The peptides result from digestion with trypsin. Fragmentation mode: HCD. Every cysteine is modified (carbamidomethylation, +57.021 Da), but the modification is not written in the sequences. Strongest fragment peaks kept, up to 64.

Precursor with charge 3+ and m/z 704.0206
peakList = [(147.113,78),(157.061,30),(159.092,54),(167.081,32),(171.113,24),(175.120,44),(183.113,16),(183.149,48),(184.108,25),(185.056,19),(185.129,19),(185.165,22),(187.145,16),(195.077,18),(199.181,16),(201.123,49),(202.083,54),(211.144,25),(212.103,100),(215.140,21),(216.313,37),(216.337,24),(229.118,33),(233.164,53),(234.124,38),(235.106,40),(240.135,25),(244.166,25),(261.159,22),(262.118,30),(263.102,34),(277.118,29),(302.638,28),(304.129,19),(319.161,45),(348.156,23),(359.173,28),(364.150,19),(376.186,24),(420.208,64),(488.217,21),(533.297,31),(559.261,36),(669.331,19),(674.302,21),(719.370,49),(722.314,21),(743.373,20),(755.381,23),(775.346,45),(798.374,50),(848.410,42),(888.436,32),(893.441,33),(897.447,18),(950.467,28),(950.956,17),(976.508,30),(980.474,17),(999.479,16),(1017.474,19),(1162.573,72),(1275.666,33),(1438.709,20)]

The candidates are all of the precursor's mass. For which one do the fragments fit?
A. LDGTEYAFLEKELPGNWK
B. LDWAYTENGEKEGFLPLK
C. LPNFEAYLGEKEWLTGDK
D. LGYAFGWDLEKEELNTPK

The answer is C.

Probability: 0.99
Fragment ions:
147.113: y(1)
159.092: imm W
183.149: a(2)
211.144: b(2)
319.161: y(3)
348.156: FEA internal
359.173: PNF internal
364.150: EAY internal
420.208: y(4)
488.217: PNFE internal
533.297: y(5)
719.370: y(6)
722.314: PNFEAY internal
755.381: y(13) 2+
848.410: y(7)
893.441: y(15) 2+
950.467: y(16) 2+
976.508: y(8)
1162.573: y(10)
1275.666: y(11)
1438.709: y(12)